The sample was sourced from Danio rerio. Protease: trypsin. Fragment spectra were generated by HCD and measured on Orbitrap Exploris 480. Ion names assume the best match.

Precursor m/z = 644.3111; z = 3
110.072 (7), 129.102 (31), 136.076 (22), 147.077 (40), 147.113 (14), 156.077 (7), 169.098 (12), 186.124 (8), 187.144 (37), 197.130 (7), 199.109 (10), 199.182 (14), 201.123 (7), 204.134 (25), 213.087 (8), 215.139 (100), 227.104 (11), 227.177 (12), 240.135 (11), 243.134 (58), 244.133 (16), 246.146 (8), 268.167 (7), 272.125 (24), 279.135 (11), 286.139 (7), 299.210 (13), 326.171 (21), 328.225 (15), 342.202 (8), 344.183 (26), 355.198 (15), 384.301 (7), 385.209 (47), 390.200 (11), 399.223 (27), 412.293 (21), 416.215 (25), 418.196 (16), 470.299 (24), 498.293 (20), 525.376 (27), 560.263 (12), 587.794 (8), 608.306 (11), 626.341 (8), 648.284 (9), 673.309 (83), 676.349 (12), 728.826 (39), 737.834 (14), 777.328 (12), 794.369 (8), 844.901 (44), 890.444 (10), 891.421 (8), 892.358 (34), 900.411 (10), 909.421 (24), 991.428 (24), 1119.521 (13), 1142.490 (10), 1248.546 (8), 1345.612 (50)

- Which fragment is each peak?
  a2: 215.139
y12 2+: 673.309
b2: 243.134
y12: 1345.612
y15 2+: 844.901
y13-H2O 2+: 728.826
y8: 892.358
y1-H2O: 129.102
b3: 344.183
y2: 204.134
y16 2+: 909.421
y9: 991.428
b3-H2O: 326.171
int. PEK: 355.198
y13 2+: 737.834
y1: 147.113
y10: 1119.521
y7: 777.328
y10 2+: 560.263
y4: 390.200
int. EP: 227.104
y16-H2O 2+: 900.411
int. EP-CO: 199.109
y6: 648.284
y14 2+: 794.369
y2-H2O: 186.124

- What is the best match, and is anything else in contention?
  {"IETLEPEKVDEEEGEGK": "confident, 99%"}